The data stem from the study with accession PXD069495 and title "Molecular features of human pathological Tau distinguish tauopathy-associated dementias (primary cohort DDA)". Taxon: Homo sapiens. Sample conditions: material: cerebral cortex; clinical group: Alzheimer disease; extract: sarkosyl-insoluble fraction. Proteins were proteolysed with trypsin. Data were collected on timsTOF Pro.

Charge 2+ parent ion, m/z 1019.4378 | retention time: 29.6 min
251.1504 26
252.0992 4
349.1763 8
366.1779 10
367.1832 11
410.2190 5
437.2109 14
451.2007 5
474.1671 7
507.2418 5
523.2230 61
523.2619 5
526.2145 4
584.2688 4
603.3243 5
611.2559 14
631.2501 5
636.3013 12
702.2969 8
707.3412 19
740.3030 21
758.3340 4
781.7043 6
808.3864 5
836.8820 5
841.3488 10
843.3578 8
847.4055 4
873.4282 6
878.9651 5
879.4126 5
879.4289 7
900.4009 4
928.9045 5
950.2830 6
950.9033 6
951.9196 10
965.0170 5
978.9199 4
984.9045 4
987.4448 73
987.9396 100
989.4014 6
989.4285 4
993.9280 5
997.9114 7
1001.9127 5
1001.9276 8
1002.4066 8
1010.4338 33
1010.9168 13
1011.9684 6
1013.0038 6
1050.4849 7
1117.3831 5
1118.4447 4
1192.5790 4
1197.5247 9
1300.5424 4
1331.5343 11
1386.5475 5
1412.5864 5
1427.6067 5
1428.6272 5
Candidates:
#1 HLDAC(+71.04)ETM(+15.99)GNATAIC(+71.04)SDK: 0.99
Elemental formula: C80H132N24O32S3; Precursor mass error: +0.4 ppm; Measured neutral mass: 2036.861 Da
Fragment matches:
523.2230: y4
1010.4338: precursor-H2O²⁺
251.1504: b2
740.3030: b6
707.3412: y6
437.2109: b4
611.2559: b5
1010.9168: precursor-NH3²⁺
636.3013: y5
1331.5343: b12
366.1779: b3
841.3488: b7
1197.5247: y11
349.1763: y3
1050.4849: y10
879.4289: y8
950.9033: y17²⁺
808.3864: y7
1427.6067: y13
758.3340: b14²⁺